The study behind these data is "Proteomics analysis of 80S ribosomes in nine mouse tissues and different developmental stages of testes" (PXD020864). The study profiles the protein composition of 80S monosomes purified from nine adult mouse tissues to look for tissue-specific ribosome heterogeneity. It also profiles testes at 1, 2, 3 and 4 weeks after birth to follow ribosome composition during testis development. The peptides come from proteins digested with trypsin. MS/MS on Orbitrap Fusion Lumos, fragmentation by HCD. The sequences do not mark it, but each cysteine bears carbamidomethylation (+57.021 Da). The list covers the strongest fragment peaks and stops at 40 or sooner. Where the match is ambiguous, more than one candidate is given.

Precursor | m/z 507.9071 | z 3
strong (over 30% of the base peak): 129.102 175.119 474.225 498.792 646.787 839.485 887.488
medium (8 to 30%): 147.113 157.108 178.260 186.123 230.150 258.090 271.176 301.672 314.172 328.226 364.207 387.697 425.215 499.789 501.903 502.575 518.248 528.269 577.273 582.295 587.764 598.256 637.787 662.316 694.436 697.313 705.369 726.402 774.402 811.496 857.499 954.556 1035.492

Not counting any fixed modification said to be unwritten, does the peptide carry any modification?
The answer is no.

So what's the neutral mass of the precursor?
Mass (neutral) 1520.699 Da, computed as (m/z − 1.00728) × 3.

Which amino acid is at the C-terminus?
R (arginine).

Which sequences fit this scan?
KTPCGEGSKTWDR - 99%

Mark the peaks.
y1 +R at 175.119 | y4 +TWD at 577.273 | y5 +K at 705.369 | y7 2+ +GS at 425.215 | y9 +GE at 1035.492 | y9 2+ at 518.248 | y10 2+ +C at 598.256 | y11 2+ +P at 646.787 | y12 2+ +T at 697.313 | b2 +KT at 230.150 | y1-H2O at 157.108 | y6-H2O 2+ at 387.697 | y11-H2O 2+ at 637.787 | prec-H2O 3+ at 501.903

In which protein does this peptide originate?
Small ribosomal subunit protein uS10 (Rps20, P60867), residues 67 to 79.